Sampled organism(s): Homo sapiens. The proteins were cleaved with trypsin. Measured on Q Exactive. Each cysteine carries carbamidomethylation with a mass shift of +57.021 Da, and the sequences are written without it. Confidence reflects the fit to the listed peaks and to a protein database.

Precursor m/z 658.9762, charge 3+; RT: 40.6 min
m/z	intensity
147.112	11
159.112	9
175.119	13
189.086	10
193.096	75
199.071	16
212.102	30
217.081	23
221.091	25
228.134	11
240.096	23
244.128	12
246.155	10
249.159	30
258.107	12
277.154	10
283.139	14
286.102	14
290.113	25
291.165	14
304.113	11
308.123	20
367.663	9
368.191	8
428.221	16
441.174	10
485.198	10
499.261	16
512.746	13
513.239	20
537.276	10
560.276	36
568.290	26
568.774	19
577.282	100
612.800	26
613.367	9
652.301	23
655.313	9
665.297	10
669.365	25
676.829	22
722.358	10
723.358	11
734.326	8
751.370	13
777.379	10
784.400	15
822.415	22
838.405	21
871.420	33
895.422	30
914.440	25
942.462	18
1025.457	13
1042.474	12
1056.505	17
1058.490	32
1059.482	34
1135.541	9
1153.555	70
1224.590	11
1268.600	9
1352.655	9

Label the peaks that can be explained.
577.282 -> y12^2 | 193.096 -> a2 | 1153.555 -> y12 | 871.420 -> y9 | 212.102 -> PN internal | 612.800 -> y13^2 | 221.091 -> b2 | 290.113 -> b3-H2O | 669.365 -> y7 | 217.081 -> SE internal | 676.829 -> y15^2 | 308.123 -> b3 | 568.774 -> y12-NH3^2 | 942.462 -> y10 | 1056.505 -> y11 | 428.221 -> y4 | 199.071 -> SE-H2O internal | 499.261 -> y5 | 784.400 -> y8 | 291.165 -> y3 | 283.139 -> APN internal | 286.102 -> SES-H2O internal | 244.128 -> SVG internal | 1224.590 -> y13 | 228.134 -> VGA internal | 147.112 -> y1 | 304.113 -> SES internal | 485.198 -> PNASD internal | 189.086 -> SE-CO internal | 1352.655 -> y15 | 1135.541 -> y12-H2O

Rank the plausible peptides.
GYSESVGAAPNASDGLAHSGK
Certainty: secure, 99%
Alternatives: none close

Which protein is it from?
Axin-1 (AXIN1, O15169), residues 577 to 597.

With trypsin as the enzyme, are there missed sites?
Count: 0.